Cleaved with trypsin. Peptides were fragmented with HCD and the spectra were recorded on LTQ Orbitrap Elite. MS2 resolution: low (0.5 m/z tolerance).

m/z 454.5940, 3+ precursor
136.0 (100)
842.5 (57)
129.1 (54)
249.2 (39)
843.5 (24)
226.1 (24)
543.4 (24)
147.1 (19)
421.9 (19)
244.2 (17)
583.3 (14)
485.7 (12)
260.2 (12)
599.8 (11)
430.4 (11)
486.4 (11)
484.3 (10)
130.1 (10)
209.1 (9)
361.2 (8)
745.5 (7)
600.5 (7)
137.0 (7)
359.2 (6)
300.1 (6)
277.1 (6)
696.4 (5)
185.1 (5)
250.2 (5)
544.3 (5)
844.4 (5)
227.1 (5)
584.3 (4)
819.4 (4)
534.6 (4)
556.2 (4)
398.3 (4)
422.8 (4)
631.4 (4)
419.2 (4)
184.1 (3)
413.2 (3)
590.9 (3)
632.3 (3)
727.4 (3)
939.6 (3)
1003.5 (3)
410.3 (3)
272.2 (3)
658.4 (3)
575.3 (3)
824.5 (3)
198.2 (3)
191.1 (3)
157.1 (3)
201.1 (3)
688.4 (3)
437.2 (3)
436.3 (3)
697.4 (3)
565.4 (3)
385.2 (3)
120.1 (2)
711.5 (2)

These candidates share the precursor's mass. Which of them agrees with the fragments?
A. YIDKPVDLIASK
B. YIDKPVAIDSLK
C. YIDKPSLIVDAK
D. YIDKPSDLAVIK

Option D: YIDKPSDLAVIK.

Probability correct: 0.99
Annotation: y1-H2O+ = 129.1 | Y immonium = 136.0 | y1+ = 147.1 | a2+ = 249.2 | y2+ = 260.2 | y5++ = 272.2 | b2+ = 277.1 | y3+ = 359.2 | b7++ = 410.3 | y8++ = 421.9 | y4+ = 430.4 | y9++ = 485.7 | y5+ = 543.4 | y5+ 13C = 544.3 | y6+ = 658.4 | y7+ = 745.5 | b7+ = 819.4 | y8-H2O+ = 824.5 | y8+ = 842.5 | y8+ 13C = 843.5 | b9+ = 1003.5